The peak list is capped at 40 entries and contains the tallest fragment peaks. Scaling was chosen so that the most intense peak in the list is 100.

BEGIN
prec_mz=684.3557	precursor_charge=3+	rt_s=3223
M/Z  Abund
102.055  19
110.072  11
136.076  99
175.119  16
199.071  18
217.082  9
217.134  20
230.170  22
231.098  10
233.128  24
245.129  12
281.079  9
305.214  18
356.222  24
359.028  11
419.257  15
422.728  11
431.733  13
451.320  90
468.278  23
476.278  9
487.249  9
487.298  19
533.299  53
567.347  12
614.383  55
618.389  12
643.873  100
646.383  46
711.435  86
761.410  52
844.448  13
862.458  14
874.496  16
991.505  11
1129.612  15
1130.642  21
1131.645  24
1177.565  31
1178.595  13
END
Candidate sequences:
1. (+304.21)-NGGIDTEADYPYK(+304.21) (99%)
Mods: a TMTpro tag on the N-terminus and a TMTpro tag on K13
Chemical formula: C79[13C]14H141N17[15N]4O30
Mass error: -2.5 ppm
Intensity explained: 64%
Backbone bonds with an ion: 11 of 12
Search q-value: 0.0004
Peak assignments:
- Imm-E, 102.055
- Imm-Y, 136.076
- int(DT-H2O), 199.071
- int(DT), 217.082
- int(TE), 231.098
- tag ion, 305.214
- y3²⁺, 356.222
- b1, 419.257
- y1, 451.320
- b2, 476.278
- b3, 533.299
- y2, 614.383
- a4, 618.389
- b4, 646.383
- y3, 711.435
- b5, 761.410
- b6-H2O, 844.448
- b6, 862.458
- y4, 874.496
- b7, 991.505
- b9, 1177.565

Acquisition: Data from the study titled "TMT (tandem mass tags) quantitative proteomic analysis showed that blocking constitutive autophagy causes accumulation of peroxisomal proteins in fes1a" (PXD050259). The sample originates from Arabidopsis thaliana. Recorded for this sample: material: seedlings; medium: MS solid medium. Enzyme: trypsin. Instrument: Q Exactive HF, HCD.